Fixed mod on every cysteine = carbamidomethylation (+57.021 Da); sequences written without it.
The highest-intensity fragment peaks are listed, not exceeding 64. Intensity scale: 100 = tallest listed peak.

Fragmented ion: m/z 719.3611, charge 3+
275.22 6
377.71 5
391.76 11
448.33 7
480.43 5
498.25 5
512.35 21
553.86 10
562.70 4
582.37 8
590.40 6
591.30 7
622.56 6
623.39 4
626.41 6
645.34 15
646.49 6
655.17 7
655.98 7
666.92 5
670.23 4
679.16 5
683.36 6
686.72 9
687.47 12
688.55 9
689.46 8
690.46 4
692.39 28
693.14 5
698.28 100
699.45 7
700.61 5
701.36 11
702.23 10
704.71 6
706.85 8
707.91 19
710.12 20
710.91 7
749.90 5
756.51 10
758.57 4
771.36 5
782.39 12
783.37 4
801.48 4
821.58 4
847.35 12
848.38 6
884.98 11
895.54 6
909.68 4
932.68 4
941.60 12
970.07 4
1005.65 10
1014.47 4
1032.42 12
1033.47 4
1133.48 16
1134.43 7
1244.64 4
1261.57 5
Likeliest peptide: M(ox)REIVHLQTGQCGNQIGAK
Probability correct: 99%
Calculated monoisotopic mass: 2155.0626 Da
Error: -0.5 ppm
Taxon: Magallana gigas
Measured neutral mass: 2155.061 Da
Order not fixed by the main ion series: M1-V5, G13-Q15
Assignments:
- y_3, 275.22
- b_6(2+), 391.76
- b_7(2+), 448.33
- y_5-H2O, 498.25
- b_8(2+), 512.35
- b_9-H2O(2+), 553.86
- b_9(2+), 562.70
- b_10(2+), 591.30
- b_5, 645.34
- b_5 M+1, 646.49
- y_7, 687.47
- y_14(2+), 756.51
- b_6, 782.39
- b_6 M+1, 783.37
- y_8, 847.35
- y_8 M+1, 848.38
- b_15(2+), 884.98
- b_7, 895.54
- b_16(2+), 941.60
- b_17(2+), 970.07
- b_18(2+), 1005.65
- y_10, 1032.42
- y_10 M+1, 1033.47
- y_11, 1133.48
- y_11 M+1, 1134.43
- y_12, 1261.57

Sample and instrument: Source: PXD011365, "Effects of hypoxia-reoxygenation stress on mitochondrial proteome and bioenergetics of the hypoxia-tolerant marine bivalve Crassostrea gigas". organism=Magallana gigas. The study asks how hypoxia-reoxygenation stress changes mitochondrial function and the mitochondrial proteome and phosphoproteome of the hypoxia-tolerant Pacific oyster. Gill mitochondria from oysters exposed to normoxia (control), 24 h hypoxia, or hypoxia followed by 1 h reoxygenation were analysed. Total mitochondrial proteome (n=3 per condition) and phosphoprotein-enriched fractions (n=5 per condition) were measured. The sample: material: gill mitochondria; extract: phosphoprotein-enriched mitochondrial proteins. Digestion enzyme: trypsin. MS2 resolution: low (0.5 m/z tolerance).